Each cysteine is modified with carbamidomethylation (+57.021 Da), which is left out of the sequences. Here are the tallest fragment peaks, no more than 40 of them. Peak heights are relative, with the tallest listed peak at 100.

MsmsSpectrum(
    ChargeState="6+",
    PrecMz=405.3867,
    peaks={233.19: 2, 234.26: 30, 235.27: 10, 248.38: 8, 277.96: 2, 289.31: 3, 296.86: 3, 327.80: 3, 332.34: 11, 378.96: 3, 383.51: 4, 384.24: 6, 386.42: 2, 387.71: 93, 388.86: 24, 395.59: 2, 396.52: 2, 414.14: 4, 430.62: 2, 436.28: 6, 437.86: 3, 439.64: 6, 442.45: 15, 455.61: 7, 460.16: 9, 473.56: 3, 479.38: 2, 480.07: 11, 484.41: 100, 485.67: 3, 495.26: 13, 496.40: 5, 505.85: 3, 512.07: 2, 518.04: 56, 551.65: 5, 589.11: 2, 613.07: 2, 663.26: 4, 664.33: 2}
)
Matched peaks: 383.51 = y3, 442.45 = y11³⁺, 518.04 = y13³⁺, 495.26 = b4, 332.34 = b3 or b6²⁺
Possible peptides:
* PHPYPALTPEQKKELSDIAHR: 99%
Modifications: none; Theoretical neutral mass: 2426.2706 Da; Bond coverage: 4 of 20; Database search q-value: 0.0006; Protein match: Fructose-bisphosphate aldolase A (Aldoa, P05064); Location: 2-22; Order taken from the database: P1-Y4, P5-T8, P9-E10, Q11-I18, A19-R21

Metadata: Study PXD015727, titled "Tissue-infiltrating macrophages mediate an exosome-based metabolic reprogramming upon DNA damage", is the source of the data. Sample species: Mus musculus. Sample details: run type: fraction series; material: bone marrow-derived macrophage conditioned medium; medium: serum-free medium; time: 24 hours culture; extract: SDS-PAGE gel slices, in-gel trypsin digest. Digestion: trypsin. The experiment used LTQ Orbitrap as its mass spectrometer. Low-resolution MS/MS; allow 0.5 m/z on fragment masses.